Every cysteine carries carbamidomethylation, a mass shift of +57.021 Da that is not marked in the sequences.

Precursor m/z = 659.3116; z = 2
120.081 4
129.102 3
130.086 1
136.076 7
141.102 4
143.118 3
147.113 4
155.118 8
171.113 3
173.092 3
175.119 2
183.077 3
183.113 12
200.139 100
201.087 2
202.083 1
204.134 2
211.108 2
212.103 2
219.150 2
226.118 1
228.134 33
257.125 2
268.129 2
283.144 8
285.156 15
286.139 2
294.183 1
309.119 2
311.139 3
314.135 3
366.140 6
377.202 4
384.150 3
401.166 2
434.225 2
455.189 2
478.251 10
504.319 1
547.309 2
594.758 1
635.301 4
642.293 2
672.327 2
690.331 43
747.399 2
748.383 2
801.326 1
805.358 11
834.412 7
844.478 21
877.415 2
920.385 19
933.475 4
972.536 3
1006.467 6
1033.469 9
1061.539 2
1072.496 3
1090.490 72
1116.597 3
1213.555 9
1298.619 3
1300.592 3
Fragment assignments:
129.102,y1-H2O
130.086,y1-NH3
143.118,internal IG-CO
147.113,y1
171.113,internal IG
200.139,a2
211.108,b2-NH3
228.134,b2
268.129,b3-NH3
285.156,b3
286.139,internal GLD
314.135,internal PDT
377.202,y3
401.166,internal GLDD
478.251,y4
690.331,y6
805.358,y7
920.385,y8
1033.469,y9
1090.490,y10
Candidates:
1) NIGLDDPDTSE[Methyl]K (prob. 90%)
PTMs: methylation on E11
Molecular formula: C54H88N14O24
Calculated monoisotopic mass: 1316.6096 Da
Error: -0.7 ppm
From protein: Acetyl-CoA carboxylase 1 (ACC1, Q38970)
Position in protein: 1113-1124
Order not shown by the fragments: N1-I2, P7-D8, S10-E11

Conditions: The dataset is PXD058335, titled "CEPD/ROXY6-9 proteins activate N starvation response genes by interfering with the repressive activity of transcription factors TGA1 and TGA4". The sample was obtained from Arabidopsis thaliana. Recorded for this sample: strain: Col-0; material: root; treatment: biotin 150 µM, 1 h; extract: streptavidin pull-down of biotinylated proteins. The proteins were cleaved with trypsin. Instrument of acquisition: Q Exactive HF. Where isotope peaks gave a fragment's charge, it was converted to its singly charged m/z.